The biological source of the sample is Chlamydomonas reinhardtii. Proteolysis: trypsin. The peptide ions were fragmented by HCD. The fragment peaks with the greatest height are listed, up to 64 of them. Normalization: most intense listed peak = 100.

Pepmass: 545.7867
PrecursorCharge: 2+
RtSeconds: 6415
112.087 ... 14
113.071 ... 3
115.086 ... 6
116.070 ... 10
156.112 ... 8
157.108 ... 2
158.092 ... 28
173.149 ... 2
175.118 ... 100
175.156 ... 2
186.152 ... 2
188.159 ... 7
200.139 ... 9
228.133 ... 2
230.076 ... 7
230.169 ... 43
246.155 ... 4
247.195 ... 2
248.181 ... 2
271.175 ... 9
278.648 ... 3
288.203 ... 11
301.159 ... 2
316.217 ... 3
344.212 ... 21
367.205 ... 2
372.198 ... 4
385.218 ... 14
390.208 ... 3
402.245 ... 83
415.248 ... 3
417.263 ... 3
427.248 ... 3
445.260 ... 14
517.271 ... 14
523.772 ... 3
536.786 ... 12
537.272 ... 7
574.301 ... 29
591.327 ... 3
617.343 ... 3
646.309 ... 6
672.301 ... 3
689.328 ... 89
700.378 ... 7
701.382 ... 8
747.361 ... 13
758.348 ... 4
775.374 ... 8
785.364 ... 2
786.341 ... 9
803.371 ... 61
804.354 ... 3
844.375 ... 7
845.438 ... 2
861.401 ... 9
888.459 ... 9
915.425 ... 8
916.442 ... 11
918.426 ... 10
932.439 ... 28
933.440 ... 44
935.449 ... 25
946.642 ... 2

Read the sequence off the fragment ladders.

Taking the precursor at m/z 545.7867 with its charge of 2+, we get a neutral mass of 1089.559 Da.

With water plus a proton (19.018) as the starting point, the y ladder from the C-terminus reads:
y1 175.118: +156.100 = R
y2 288.203: +113.085 = L/I
y3 402.245: +114.042 = N
y4 517.271: +115.026 = D
y5 646.309: +129.038 = E
y6 747.361: +101.052 = T
Delta (MH+ - last y): 343.21 = N with the terminal +229.16

b series read N-terminus first; origin at a proton (1.007):
b1 344.212: +343.205 = N with the terminal +229.16
b2 445.260: +101.048 = T
b3 574.301: +129.041 = E
b4 689.328: +115.027 = D
b5 803.371: +114.043 = N
Delta (MH+ - H2O - last b): 269.18 = possibly L/I + R (order not shown)

Sequence matched: [TMT6plex]-NTEDNLR (theoretical mass 1089.562 Da). The mass differences alone cannot distinguish L from I.

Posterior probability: 99%
Annotation:
  175.12 y1
  689.33 b4
  402.25 y3
  803.37 b5
  230.17 tag ion
  574.30 b3
  158.09 y1-NH3
  344.21 b1
  445.26 b2
  517.27 y4
  112.09 immonium R-NH3
  385.22 y3-NH3
  747.36 y6
  536.79 precursor-H2O(2+)
  288.20 y2
  786.34 b5-NH3
  271.18 y2-NH3
  200.14 internal NL-CO
  775.37 a5
  537.27 precursor-NH3(2+)
  230.08 internal DN
  646.31 y5
  316.22 a1
  417.26 a2
  427.25 b2-H2O
  672.30 b4-NH3
  157.11 y1-H2O
  785.36 b5-H2O
  228.13 internal NL